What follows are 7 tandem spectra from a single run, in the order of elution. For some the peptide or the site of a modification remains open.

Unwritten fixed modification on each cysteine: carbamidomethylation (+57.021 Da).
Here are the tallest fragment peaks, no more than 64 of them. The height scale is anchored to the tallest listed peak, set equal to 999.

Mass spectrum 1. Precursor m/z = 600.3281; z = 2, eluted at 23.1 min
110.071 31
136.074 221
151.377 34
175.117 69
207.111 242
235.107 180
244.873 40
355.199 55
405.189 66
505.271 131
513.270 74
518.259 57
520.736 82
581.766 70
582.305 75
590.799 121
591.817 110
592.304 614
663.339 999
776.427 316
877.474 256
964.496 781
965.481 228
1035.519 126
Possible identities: unassigned

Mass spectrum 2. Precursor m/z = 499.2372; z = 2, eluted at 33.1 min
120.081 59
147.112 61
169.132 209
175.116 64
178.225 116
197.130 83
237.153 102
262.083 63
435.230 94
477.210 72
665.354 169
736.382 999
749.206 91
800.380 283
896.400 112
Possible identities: {"TCAEEFLK": "85%", "another sequence or form": "15%"}
Molecular formula: C43H68N10O15S
Protein's organism: Drosophila melanogaster
Ions assigned:
mz,ion
147.11,y_1+ +K
665.35,y_5+
736.38,y_6+ +A
896.40,y_7+ +C
262.08,b_2+ +TC
120.08,imm(F)

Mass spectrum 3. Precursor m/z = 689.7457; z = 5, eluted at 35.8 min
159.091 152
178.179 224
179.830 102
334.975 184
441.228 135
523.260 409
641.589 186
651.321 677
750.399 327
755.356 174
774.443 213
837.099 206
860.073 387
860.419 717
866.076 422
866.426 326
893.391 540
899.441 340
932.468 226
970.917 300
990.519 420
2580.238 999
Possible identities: no confident match

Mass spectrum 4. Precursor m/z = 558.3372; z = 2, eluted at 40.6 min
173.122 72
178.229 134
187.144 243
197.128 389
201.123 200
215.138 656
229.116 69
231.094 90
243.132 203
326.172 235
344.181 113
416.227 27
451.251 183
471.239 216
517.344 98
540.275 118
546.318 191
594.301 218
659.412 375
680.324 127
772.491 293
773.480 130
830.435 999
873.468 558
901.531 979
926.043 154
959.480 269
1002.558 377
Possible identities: {"LTEILTQVAK": "90%"}
Molecular formula: C50H90N12O16
Protein's organism: Drosophila melanogaster
Ions assigned:
mz,ion
546.32,y_5+
659.41,y_6+ +L
772.49,y_7+ +I
901.53,y_8+ +E
215.14,b_2+ +LT
344.18,b_3+ +E
201.12,y_2-NH3+
197.13,b_2-H2O+
326.17,b_3-H2O+
187.14,a_2+
231.09,internal TE
243.13,internal EI

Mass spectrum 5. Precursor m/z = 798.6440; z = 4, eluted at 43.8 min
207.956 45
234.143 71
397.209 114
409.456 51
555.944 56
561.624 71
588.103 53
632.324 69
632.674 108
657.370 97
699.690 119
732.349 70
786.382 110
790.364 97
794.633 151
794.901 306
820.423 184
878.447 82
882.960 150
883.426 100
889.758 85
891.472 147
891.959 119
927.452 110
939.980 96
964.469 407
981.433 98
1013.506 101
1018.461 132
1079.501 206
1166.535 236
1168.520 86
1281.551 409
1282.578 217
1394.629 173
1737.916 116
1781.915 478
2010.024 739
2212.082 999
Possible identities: unassigned

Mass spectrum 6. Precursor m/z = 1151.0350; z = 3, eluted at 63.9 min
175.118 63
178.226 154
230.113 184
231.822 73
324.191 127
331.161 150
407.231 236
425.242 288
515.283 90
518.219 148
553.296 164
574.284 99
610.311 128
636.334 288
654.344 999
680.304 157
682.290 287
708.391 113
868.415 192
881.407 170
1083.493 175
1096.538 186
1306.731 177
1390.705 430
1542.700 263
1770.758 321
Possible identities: unidentified

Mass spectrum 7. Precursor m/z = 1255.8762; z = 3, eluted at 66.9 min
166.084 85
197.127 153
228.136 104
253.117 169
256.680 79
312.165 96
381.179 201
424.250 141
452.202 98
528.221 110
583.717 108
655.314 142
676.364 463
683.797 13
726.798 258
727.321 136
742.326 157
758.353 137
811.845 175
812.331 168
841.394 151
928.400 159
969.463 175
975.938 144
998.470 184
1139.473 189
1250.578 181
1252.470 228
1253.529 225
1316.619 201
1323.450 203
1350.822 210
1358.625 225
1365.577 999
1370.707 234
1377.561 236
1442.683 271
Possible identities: not identified

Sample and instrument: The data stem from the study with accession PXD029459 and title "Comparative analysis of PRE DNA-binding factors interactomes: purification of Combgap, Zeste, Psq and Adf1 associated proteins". The biological source of the sample is Drosophila melanogaster. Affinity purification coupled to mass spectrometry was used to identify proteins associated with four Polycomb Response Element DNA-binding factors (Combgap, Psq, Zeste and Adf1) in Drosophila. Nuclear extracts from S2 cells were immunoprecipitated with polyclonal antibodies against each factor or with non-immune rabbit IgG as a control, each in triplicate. Sample conditions: strain: S2 cells; material: nuclear extract; extract: immunoprecipitation eluate. The proteins had been digested by trypsin. MS used: Orbitrap Fusion Lumos.